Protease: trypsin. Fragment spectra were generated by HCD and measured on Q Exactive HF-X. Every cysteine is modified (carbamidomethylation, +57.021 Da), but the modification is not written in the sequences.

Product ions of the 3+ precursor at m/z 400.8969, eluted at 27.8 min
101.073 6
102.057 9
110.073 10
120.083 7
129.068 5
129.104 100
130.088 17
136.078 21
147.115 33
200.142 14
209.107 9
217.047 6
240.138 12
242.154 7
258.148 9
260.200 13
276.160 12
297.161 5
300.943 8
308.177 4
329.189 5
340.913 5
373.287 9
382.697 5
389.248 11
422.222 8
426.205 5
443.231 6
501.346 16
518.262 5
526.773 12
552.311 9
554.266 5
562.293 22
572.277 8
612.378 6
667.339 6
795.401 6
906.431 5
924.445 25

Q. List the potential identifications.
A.
  EKGEQQGALLK [99%]

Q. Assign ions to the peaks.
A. y1 (147.12), y2 (260.20), y3 (373.29), y5 (501.35), b2 (258.15), b5 (572.28), y1-H2O (129.10), y1-NH3 (130.09), y6-NH3 (612.38), b2-H2O (240.14), b3-H2O (297.16), b4-H2O (426.21), b5-H2O (554.27), b9-NH3 (924.45), a1 (102.06), internal GAL (242.15), internal KGEQ (443.23), Imm-Q (101.07)

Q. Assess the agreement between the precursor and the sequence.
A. Theory gives m/z 400.8909; the error is then +14.9 ppm.